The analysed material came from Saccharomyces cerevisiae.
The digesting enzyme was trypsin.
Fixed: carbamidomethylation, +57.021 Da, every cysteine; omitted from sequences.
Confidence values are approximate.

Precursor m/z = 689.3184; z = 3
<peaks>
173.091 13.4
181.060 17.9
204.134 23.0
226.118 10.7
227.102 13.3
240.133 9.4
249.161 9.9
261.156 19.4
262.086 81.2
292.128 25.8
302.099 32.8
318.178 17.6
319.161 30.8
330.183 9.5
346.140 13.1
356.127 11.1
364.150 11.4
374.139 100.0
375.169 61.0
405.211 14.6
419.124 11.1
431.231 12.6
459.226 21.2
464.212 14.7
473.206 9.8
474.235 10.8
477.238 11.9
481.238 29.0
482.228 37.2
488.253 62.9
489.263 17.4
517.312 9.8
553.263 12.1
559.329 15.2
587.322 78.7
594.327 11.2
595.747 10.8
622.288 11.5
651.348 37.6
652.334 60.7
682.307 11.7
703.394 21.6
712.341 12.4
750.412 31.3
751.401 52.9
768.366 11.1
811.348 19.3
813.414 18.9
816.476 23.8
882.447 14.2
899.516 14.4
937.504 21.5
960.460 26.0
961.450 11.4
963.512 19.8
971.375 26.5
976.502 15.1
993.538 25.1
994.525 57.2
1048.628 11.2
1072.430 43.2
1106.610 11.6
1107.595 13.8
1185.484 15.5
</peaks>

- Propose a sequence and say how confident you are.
  EAYLYQLLTCEEYENK
Conf.: 0.99

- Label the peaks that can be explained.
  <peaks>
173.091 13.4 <a2>
181.060 17.9 <?>
204.134 23.0 <?>
226.118 10.7 <?>
227.102 13.3 <?>
240.133 9.4 <?>
249.161 9.9 <?>
261.156 19.4 <y2>
262.086 81.2 <?>
292.128 25.8 <?>
302.099 32.8 <?>
318.178 17.6 <?>
319.161 30.8 <?>
330.183 9.5 <?>
346.140 13.1 <b3-H2O>
356.127 11.1 <?>
364.150 11.4 <b3>
374.139 100.0 <?>
375.169 61.0 <?>
405.211 14.6 <?>
419.124 11.1 <?>
431.231 12.6 <?>
459.226 21.2 <b4-H2O>
464.212 14.7 <?>
473.206 9.8 <?>
474.235 10.8 <?>
477.238 11.9 <b4>
481.238 29.0 <?>
482.228 37.2 <?>
488.253 62.9 <?>
489.263 17.4 <?>
517.312 9.8 <?>
553.263 12.1 <y4>
559.329 15.2 <?>
587.322 78.7 <?>
594.327 11.2 <?>
595.747 10.8 <?>
622.288 11.5 <b5-H2O>
651.348 37.6 <?>
652.334 60.7 <?>
682.307 11.7 <y5>
703.394 21.6 <?>
712.341 12.4 <?>
750.412 31.3 <?>
751.401 52.9 <?>
768.366 11.1 <b6>
811.348 19.3 <y6>
813.414 18.9 <?>
816.476 23.8 <?>
882.447 14.2 <?>
899.516 14.4 <?>
937.504 21.5 <?>
960.460 26.0 <?>
961.450 11.4 <?>
963.512 19.8 <?>
971.375 26.5 <y7>
976.502 15.1 <?>
993.538 25.1 <?>
994.525 57.2 <b8>
1048.628 11.2 <?>
1072.430 43.2 <y8>
1106.610 11.6 <?>
1107.595 13.8 <?>
1185.484 15.5 <?>
</peaks>

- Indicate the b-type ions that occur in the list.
  b3, b4, b6 and b8.

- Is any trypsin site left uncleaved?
  No.

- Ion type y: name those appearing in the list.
  y2, y4, y5, y6, y7 and y8.

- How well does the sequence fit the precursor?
  The deviation from the calculated m/z of 689.3190 is -0.8 ppm.